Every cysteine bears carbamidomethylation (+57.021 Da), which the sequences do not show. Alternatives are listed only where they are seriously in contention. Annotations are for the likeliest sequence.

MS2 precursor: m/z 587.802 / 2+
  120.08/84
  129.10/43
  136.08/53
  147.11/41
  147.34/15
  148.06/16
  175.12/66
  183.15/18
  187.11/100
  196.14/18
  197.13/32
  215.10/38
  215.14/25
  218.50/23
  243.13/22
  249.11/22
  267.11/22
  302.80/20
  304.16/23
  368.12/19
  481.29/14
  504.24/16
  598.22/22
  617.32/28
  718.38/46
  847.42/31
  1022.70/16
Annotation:
  175.12 y1
  187.11 a2
  215.10 b2
  304.16 y2
  504.24 y4
  617.32 y5
  718.38 y6
  847.42 y7
Possible identities:
- DVLETLAEER 0.99
PTMs: none
Calculated monoisotopic mass: 1173.5877 Da
Share of listed intensity explained: 40%
Backbone bonds with an ion: 7 of 9
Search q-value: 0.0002
Source protein: Shikimate kinase 1 (aroK, B4F0B0)
Residues whose order the peaks leave open: D1-V2, A7-E8

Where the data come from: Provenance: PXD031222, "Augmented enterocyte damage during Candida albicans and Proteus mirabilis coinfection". Organisms in this study: Candida albicans and Proteus mirabilis HI4320. Conditions of this sample: strain: HI4320; medium: KBM cell culture medium; treatment: none (unconditioned medium); time: 5 h. Protein cleavage by trypsin. Instrument of acquisition: Q Exactive HF.